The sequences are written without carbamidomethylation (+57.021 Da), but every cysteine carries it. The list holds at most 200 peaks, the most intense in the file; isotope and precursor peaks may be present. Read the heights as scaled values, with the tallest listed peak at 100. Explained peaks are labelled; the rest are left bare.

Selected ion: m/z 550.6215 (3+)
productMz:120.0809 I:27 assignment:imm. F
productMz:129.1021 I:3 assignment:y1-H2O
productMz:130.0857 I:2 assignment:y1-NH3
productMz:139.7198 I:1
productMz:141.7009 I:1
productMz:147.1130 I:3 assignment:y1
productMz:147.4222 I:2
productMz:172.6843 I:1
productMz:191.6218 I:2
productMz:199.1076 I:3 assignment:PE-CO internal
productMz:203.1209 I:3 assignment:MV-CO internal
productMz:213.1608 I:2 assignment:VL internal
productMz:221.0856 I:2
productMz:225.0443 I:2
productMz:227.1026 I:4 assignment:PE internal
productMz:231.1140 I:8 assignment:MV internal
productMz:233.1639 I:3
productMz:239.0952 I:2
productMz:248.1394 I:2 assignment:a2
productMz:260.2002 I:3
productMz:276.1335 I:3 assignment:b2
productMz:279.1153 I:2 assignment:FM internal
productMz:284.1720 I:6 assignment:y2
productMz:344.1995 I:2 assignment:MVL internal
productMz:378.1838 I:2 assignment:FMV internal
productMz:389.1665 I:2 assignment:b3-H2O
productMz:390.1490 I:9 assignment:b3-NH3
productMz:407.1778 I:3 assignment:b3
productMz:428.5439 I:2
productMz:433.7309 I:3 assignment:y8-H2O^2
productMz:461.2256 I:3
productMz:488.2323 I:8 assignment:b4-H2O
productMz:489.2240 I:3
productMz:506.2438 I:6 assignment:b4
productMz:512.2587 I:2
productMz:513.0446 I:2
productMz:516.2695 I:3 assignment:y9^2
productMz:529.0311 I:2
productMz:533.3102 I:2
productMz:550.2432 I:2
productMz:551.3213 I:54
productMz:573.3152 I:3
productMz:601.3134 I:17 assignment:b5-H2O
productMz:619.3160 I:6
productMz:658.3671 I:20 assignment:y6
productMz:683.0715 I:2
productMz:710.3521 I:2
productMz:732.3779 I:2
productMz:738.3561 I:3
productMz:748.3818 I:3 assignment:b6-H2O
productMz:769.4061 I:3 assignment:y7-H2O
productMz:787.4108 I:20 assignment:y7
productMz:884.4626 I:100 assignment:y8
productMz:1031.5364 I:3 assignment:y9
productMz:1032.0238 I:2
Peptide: QFMVLFPEGGFLHK
ID confidence: secure, 99%
Close rivals: nothing close
Modifications: none | Molecular formula: C80H116N18O18S | Share of listed intensity explained: 71% | Taxon: Trichoplusia ni | Precursor neutral mass: 1648.843 Da | Order taken from the database: Q1-F2, G9-L12

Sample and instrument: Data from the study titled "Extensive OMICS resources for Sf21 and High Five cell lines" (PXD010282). The study's record names Spodoptera frugiperda and Trichoplusia ni. Sample details: strain: High Five; material: cells; extract: tryptic peptides, high pH reversed-phase prefractionated; method: MaxQuant Andromeda peak list, HCD FTMS. Protein digestion was performed with trypsin. Processing: isotope clusters collapsed and converted to charge 1; other peaks left as measured.